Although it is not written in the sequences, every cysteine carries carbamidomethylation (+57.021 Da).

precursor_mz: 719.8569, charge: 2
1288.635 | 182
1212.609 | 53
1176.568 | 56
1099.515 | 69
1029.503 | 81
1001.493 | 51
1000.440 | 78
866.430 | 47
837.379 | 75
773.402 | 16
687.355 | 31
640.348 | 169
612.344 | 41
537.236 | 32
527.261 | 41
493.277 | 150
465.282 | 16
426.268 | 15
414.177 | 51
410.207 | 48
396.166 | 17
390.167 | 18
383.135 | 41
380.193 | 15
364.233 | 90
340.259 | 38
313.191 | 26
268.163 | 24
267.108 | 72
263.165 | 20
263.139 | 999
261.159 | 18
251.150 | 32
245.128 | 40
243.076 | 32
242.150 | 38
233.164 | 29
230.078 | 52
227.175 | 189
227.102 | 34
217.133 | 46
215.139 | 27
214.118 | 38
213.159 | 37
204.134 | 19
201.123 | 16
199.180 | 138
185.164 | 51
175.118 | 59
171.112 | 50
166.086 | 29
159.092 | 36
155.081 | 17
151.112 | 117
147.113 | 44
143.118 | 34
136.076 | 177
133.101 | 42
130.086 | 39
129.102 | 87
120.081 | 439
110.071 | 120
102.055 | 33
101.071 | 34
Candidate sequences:
- IIHEFPEYFPF, probability 99%
Modifications: none
Calculated mass: 1437.6969 Da
Protein: Replication protein A3 (RPA3, A0A674GXB1)
Position in protein: 228-238
Cleavage: one end was not made by the enzyme
Assigned peaks: E immonium at 102.06, H immonium at 110.07, F immonium at 120.08, Y immonium at 136.08, y1 at 166.09, a2 at 199.18, internal-PE at 227.10, b2 at 227.18, y2-H2O at 245.13, internal-IH at 251.15, y2 at 263.14, internal-HE at 267.11, b3 at 364.23, internal-IHE at 380.19, internal-PEY at 390.17, internal-HEF-H2O at 396.17, y3 at 410.21, internal-HEF at 414.18, a4 at 465.28, b4 at 493.28, internal-IHEF at 527.26, internal-FPEY at 537.24, b5 at 640.35, b8 at 1029.50, b9 at 1176.57

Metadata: Organism(s): Taeniopygia guttata. The sample: run type: fraction series; extract: RIPA buffer protein extract, SDS-PAGE in-gel tryptic digest. Peptides were produced with trypsin as the protease. MS2 spectra: HCD, acquired on Q Exactive.